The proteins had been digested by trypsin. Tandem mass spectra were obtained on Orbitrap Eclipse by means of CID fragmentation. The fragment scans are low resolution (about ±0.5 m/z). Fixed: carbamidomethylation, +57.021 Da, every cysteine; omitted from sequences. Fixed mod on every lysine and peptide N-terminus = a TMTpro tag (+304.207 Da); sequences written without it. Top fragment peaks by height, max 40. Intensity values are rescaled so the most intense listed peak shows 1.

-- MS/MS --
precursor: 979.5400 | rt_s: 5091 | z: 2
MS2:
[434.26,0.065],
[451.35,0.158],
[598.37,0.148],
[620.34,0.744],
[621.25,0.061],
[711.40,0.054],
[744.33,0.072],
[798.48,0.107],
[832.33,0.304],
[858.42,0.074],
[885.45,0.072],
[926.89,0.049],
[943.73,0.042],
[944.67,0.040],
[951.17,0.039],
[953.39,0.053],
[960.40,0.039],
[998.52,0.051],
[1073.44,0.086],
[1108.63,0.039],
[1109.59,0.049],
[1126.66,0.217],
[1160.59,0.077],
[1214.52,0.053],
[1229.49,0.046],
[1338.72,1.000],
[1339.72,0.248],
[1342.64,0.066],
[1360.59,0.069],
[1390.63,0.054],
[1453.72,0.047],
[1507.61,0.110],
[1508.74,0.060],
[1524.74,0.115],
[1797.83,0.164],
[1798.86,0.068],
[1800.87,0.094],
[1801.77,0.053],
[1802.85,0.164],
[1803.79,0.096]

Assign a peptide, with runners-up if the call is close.
EADPDQLSSLFK - 99%

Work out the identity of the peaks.
451.35 y1, 598.37 y2, 620.34 b3, 711.40 y3, 798.48 y4, 832.33 b5, 885.45 y5, 960.40 b6, 998.52 y6, 1073.44 b7, 1108.63 y7-18, 1109.59 y7-17, 1126.66 y7, 1160.59 b8, 1229.49 b9-18, 1338.72 y9, 1339.72 y9 iso1, 1342.64 b10-18, 1360.59 b10, 1453.72 y10, 1507.61 b11, 1508.74 b11 iso1, 1524.74 y11

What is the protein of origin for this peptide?
histidine kinase (KY5_5722c, A0A291QG21), residues 539 to 550 (shared; other genes: 1).

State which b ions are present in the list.
b3, b5, b6, b7, b8, b10 and b11.

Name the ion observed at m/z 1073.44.
The peak at m/z 1073.44 is b7: the first 7 residues (EADPDQL), charge 1+.

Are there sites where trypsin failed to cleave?
The peptide contains none.